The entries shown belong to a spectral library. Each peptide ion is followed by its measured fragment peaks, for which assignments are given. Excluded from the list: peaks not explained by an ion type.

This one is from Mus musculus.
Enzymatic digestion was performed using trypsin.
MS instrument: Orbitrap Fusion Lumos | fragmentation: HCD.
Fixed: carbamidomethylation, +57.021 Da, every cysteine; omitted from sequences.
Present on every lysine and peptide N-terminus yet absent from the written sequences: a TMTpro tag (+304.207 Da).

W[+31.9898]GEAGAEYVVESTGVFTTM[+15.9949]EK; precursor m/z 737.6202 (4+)
120.081 : 122 Imm-F
136.076 : 768 Imm-Y
201.087 : 92 int(EA)
229.118 : 101 int(VE)
258.108 : 99 int(GEA)
305.214 : 122 whole tag
414.726 : 110 y4++
451.320 : 517 y1
523.284 : 81 b1
562.353 : 78 y2-H2O
580.362 : 387 y2
663.400 : 139 y3-CH4SO
709.345 : 245 b3
727.398 : 203 y3
764.446 : 124 y4-CH4SO
780.383 : 285 b4
828.449 : 177 y4
837.407 : 433 b5
865.495 : 137 y5-CH4SO
908.446 : 352 b6
929.492 : 242 y5
1012.562 : 167 y6-CH4SO
1037.486 : 999 b7
1076.561 : 260 y6
1200.553 : 330 b8
1299.613 : 91 b9
Conf.: very likely